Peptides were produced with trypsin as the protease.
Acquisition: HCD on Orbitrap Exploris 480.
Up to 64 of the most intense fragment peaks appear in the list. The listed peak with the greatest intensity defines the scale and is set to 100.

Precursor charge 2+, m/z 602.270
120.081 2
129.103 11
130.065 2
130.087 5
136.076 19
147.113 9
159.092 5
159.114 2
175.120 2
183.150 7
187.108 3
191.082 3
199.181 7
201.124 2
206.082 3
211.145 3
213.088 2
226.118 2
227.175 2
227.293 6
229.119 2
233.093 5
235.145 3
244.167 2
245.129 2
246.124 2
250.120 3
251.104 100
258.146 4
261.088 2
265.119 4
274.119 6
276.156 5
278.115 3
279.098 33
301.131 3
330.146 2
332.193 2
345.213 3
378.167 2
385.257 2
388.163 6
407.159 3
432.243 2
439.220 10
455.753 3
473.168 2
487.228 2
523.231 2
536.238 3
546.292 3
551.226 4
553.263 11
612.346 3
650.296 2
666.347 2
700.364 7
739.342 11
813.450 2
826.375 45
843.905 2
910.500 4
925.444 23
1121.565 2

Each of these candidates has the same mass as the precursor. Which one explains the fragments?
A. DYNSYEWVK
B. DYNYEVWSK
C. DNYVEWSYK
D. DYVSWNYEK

Best fit: D

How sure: very strong
Peak assignments:
129.103,y1-H2O
130.087,y1-NH3
136.076,imm Y
147.113,y1
159.092,imm W
159.114,int(VS-CO)
187.108,int(VS)
246.124,int(SW-CO)
250.120,int(NY-CO)
251.104,a2
258.146,y2-H2O
261.088,b2-H2O
274.119,int(SW)
276.156,y2
278.115,int(NY)
279.098,b2
301.131,int(WN)
378.167,b3
388.163,int(SWN)
407.159,int(NYE)
439.220,y3
487.228,int(VSWN)
536.238,y4-NH3
551.226,int(SWNY)
553.263,y4
739.342,y5
826.375,y6
925.444,y7